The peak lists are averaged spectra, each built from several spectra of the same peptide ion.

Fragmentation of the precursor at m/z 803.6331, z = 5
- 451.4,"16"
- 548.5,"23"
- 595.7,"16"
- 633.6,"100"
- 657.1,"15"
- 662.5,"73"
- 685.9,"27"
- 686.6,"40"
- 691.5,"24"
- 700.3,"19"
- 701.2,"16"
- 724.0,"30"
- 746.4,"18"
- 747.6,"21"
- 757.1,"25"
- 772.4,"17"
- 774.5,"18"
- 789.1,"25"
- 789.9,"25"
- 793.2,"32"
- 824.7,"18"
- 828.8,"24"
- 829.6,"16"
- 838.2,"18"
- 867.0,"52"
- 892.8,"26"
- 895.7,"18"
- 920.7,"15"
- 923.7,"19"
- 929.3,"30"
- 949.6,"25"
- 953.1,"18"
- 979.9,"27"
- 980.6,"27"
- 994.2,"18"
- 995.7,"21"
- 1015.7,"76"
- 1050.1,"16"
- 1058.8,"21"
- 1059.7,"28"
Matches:
  (itraq8)-VLYDSFEATSLDEALASNPTTLEFDK(itraq8)PK(itraq8): 99%
Modified residues: an iTRAQ 8-plex tag on the N-terminus, an iTRAQ 8-plex tag on K26 and an iTRAQ 8-plex tag on K28
Formula: C160[13C]21H285N40[15N]3O58
Bond coverage: 13 of 27
Protein match: Protein YCF54, chloroplastic (YCF54, Q9LVM3)
Location: 157-184
Species: Arabidopsis thaliana
Order taken from the database: V1-E7, L11-A14, P19-L22, E23-D25
Interpreted peaks: 451.4 y1 +K(itraq8), 548.5 y2 +P, 980.6 y3 +K(itraq8), 686.6 y6^2+ +EFD, 892.8 y10^2+, 949.6 y11^2+ +N, 724.0 y14^3+ +LAS, 867.0 y18^3+, 895.7 y19^3+ +S, 929.3 y20^3+ +T, 953.1 y21^3+ +A, 923.7 b14^2+, 979.9 b15^2+ +L, 1015.7 b16^2+ +A, 1050.1 b17-18^2+

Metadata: The biological source of the sample is Arabidopsis thaliana. The peptide ions were fragmented by CID. Fragments were measured at unit resolution, so match them within 0.5 m/z.